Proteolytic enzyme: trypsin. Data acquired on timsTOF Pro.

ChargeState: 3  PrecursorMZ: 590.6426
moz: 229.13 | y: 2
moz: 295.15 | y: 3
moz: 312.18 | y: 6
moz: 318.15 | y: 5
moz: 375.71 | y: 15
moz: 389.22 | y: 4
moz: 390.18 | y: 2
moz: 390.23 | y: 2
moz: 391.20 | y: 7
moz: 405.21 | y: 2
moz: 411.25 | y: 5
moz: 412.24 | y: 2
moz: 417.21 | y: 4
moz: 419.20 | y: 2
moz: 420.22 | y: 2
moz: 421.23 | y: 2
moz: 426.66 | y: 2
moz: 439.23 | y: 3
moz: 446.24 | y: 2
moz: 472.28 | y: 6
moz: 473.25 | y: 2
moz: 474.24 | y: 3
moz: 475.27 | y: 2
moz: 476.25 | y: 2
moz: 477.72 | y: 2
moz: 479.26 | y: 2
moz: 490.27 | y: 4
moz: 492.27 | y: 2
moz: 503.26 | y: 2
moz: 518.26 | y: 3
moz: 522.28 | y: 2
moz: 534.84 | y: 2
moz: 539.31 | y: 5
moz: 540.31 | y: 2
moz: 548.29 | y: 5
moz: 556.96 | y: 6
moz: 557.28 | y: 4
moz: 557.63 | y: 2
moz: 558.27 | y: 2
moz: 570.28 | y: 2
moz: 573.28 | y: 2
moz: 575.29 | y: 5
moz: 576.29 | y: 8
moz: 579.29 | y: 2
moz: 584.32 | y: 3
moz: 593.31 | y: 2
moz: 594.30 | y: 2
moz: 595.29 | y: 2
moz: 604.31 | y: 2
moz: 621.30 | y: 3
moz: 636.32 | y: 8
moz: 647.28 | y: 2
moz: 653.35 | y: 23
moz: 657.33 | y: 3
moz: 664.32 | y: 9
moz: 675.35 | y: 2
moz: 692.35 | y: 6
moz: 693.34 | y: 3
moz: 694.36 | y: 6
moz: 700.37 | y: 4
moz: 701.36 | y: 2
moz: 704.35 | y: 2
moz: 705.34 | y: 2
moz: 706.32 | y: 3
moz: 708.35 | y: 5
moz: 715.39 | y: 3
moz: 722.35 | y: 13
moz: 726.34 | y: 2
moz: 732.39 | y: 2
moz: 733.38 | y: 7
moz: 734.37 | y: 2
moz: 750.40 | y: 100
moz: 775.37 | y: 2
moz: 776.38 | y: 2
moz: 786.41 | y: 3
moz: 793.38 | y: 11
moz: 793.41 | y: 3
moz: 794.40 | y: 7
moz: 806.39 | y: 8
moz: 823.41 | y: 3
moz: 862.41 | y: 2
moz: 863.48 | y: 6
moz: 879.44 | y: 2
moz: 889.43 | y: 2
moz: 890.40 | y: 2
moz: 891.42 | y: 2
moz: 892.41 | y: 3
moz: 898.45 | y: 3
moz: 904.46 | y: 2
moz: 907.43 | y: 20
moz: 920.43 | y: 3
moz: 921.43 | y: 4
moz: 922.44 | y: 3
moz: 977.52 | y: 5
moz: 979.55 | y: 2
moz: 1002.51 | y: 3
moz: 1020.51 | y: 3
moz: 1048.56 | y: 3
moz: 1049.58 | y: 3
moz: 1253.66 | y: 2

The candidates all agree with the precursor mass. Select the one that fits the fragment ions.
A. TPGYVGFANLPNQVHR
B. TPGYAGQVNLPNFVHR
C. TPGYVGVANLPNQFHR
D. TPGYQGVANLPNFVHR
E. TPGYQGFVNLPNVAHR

Candidate A: TPGYVGFANLPNQVHR.

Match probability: 98%
Marked peaks: y2 312.18, y3 411.25, y4 539.31, y5 653.35, y6 750.40, y6++ 375.71, y7 863.48, y8 977.52, y9 1048.56, y14++ 786.41, b4 419.20, b5 518.26, b6 575.29, b7 722.35, b8 793.38, b9 907.43, b10 1020.51, y2-NH3 295.15, y4-NH3 522.28, y5-NH3 636.32, y6-NH3 733.38, b6-H2O 557.28, b7-H2O 704.35, b8-H2O 775.37, b9-H2O 889.43, b9-NH3 890.40, b10-H2O 1002.51, a4 391.20, a5 490.27, a7 694.36, a9 879.44, int PGY 318.15, int GFAN 390.18, int PGYV 417.21, int NLPN 439.23, int FANL 446.24, int PGYVG 474.24, int PNQVH 576.29, int PGYVGF 621.30